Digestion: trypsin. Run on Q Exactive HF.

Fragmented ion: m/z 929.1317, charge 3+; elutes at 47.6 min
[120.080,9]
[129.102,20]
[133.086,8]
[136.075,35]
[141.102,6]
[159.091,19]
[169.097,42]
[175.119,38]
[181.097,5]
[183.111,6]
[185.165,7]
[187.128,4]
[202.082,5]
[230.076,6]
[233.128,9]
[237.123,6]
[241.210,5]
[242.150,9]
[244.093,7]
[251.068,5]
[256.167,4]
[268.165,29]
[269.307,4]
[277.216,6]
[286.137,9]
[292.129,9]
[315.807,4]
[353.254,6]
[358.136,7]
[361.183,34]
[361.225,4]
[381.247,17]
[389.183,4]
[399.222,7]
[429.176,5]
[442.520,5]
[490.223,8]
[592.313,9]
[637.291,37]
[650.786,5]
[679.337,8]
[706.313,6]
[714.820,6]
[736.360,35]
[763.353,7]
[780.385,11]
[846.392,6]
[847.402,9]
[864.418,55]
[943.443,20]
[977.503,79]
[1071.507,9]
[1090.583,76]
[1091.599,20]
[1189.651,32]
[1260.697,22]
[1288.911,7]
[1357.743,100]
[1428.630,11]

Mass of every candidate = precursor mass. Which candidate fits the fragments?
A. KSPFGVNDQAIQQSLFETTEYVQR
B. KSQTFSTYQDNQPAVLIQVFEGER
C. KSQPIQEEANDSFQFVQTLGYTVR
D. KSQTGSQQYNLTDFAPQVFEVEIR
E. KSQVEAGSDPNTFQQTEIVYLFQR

(B)

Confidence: very strong, 99%
Explained peaks:
mz,ion
120.080,immonium F
136.075,immonium Y
141.102,int(PA-CO)
169.097,int(PA)
175.119,y1
181.097,y3(2+)
202.082,int(DN-CO)
230.076,int(DN)
242.150,int(IQ)
244.093,int(QD)
268.165,int(PAV)
292.129,int(YQ)
358.136,int(QDN)
361.183,y3
381.247,int(PAVL)
490.223,y4
592.313,b5
637.291,y5
650.786,b11(2+)
679.337,b6
706.313,b12-NH3(2+)
714.820,b12(2+)
736.360,y6
763.353,b13(2+)
780.385,b7
847.402,y7-NH3
864.418,y7
943.443,b8
977.503,y8
1071.507,b9
1090.583,y9
1189.651,y10
1260.697,y11
1357.743,y12
1428.630,b12